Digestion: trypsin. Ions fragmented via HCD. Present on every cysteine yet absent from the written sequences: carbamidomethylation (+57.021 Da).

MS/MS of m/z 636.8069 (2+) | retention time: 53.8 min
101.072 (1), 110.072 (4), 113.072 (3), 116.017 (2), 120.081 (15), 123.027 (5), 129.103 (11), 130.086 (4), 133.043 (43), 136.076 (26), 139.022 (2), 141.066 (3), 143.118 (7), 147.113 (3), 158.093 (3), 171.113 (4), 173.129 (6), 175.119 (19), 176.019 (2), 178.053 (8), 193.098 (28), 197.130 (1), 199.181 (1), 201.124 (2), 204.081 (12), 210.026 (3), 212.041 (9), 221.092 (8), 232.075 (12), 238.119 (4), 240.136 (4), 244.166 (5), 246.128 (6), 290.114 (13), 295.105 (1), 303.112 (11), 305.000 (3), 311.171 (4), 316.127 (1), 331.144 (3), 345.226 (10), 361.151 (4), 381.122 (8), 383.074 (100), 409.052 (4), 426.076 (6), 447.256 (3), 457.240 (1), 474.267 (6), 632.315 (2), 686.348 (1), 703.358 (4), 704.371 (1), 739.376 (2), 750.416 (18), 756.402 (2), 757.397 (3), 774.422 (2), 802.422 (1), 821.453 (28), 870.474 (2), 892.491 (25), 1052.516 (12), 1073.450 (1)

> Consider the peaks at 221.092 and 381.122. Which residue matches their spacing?
The spacing of 160.030 matches cysteine (C) with carbamidomethylation, whose residue mass is 160.031.

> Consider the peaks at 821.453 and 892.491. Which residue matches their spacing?
The interval measures 71.038 and matches alanine (A), residue mass 71.037.

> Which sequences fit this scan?
GYCAALYEGLR 0.99

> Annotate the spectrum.
175.12 -> y1, 345.23 -> y3, 474.27 -> y4, 750.42 -> y6, 821.45 -> y7, 892.49 -> y8, 1052.52 -> y9, 221.09 -> b2, 381.12 -> b3, 158.09 -> y1-17, 457.24 -> y4-17, 193.10 -> a2, 303.11 -> internal-CAA, 133.04 -> immonium C(cam), 136.08 -> immonium Y

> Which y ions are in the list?
y1, y3, y4, y6, y7, y8 and y9.